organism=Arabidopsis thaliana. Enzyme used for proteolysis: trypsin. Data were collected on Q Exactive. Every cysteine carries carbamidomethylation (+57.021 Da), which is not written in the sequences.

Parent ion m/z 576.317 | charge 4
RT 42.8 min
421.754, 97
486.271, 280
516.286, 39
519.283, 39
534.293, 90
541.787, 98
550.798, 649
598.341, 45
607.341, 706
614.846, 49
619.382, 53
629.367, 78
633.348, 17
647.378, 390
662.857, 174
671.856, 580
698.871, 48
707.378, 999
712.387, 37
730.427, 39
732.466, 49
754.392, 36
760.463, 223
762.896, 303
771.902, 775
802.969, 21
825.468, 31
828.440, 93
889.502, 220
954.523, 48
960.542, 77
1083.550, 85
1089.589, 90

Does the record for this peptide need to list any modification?
No modifications to list.

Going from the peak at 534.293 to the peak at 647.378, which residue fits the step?
Spacing 113.085 -> leucine or isoleucine (L/I), residue mass 113.084.

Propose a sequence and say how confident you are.
KYIELLEAEIEELNRQVGR, 0.99

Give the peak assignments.
421.754 (y7^2) | 486.271 (y8^2) | 516.286 (b4-18) | 519.283 (int YIEL) | 534.293 (b4) | 541.787 (y9-18^2) | 550.798 (y9^2) | 598.341 (y5-17) | 607.341 (y10^2) | 619.382 (a5) | 629.367 (b5-18) | 633.348 (y16^3) | 647.378 (b5) | 662.857 (y11-18^2) | 671.856 (y11^2) | 698.871 (y12-17^2) | 707.378 (y12^2) | 712.387 (y6-17) | 732.466 (a6) | 760.463 (b6) | 762.896 (y13-18^2) | 771.902 (y13^2) | 825.468 (y7-17) | 828.440 (y14^2) | 889.502 (b7) | 954.523 (y8-17) | 960.542 (b8) | 1083.550 (y9-17) | 1089.589 (b9)